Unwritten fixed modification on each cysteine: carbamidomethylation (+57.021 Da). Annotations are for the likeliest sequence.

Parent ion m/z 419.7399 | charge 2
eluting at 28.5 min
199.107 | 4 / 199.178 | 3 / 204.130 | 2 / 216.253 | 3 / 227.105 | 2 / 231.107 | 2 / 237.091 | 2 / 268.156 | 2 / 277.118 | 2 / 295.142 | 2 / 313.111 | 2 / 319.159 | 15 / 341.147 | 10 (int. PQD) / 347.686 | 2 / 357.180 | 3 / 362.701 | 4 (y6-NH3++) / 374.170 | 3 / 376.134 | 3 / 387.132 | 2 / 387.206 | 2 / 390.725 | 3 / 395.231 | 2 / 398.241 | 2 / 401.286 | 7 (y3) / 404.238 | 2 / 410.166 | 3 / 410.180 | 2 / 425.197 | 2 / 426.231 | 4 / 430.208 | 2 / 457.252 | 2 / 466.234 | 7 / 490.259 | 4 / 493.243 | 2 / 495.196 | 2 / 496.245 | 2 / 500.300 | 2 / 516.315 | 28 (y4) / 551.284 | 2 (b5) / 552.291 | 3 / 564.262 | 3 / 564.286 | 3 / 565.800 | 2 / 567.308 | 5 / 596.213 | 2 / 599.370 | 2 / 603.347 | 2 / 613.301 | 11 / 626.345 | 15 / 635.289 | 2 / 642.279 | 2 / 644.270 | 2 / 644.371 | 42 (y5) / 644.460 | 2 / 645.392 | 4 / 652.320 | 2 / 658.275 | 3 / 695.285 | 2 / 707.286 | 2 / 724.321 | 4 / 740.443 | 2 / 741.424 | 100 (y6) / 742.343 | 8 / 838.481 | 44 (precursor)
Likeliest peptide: PPQDILR, probability 95%
Modified residues: none
Calculated monoisotopic mass: 837.4709 Da
Mass error: -6.7 ppm
Explained intensity: 57%
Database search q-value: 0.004
From protein: Exocyst complex component 4 (Exoc4, O35382)
Cleavage: one end was not made by the enzyme
Residues whose order the peaks leave open: L6-R7

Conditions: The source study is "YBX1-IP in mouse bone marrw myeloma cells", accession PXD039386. Organism of origin: Mus musculus. Conditions of this sample: material: bone marrow myeloma cells; treatment: immunoprecipitation with anti-YBX1 antibody; extract: YBX1 immunoprecipitate, in-gel trypsin digest. Proteins were subjected to digestion with trypsin. Which instrument and fragmentation? Q Exactive HF and CID.